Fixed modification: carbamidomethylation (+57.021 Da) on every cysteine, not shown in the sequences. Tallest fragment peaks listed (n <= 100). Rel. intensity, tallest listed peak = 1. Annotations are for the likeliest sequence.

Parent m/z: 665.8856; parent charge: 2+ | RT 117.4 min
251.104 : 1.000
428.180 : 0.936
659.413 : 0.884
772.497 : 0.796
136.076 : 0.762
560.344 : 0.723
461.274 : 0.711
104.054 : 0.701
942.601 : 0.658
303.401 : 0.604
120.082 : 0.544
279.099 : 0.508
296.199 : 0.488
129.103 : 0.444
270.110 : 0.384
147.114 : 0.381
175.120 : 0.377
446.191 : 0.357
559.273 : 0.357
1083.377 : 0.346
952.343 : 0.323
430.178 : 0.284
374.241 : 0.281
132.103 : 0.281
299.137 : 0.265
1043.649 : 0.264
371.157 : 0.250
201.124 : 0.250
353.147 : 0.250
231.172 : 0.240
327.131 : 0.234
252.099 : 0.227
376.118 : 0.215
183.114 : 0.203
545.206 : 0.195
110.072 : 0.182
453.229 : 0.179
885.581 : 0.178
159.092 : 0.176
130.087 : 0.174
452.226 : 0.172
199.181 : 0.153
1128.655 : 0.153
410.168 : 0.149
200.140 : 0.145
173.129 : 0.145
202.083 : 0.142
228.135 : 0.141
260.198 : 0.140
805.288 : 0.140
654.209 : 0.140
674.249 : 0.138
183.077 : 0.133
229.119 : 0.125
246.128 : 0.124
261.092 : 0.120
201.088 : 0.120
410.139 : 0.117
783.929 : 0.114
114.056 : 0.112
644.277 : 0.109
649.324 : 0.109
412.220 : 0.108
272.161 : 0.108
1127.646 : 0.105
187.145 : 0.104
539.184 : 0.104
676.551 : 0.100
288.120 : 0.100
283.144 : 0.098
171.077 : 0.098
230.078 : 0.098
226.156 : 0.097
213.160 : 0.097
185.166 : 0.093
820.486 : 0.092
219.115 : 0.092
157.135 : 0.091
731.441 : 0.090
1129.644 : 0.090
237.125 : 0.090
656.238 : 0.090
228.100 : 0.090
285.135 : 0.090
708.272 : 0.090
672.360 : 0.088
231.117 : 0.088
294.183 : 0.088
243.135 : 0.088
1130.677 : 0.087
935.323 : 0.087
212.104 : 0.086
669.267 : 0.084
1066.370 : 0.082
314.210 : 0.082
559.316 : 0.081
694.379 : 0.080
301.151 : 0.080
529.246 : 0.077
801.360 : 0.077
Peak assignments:
428.180 b5-H2O
659.413 y6
772.497 y7
560.344 y5
461.274 y4
942.601 y9
129.103 y1-H2O
270.110 b3-H2O
147.114 y1
446.191 b5
559.273 b6
374.241 y3
1043.649 y10
371.157 b4-H2O
885.581 y8
130.087 y1-NH3
260.198 y2
183.077 b2-H2O
201.088 b2
114.056 b1
272.161 int. TGL
288.120 b3
283.144 int. VSN-H2O
672.360 b7
1130.677 y11
301.151 int. VSN
Sequence: [+42.0106]-ASSTGLLVVSNIK
Confidence: secure, 99%
Could also be: none in contention
PTMs: acetylation on the N-terminus | Elemental formula: C58H103N15O20 | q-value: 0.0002 | Observed mass: 1329.757 Da | Residues the ladder does not order: none

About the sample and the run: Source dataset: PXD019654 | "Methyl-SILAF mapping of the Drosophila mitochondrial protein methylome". Species: Drosophila melanogaster. Protease for the digest: trypsin. Frag. method: HCD.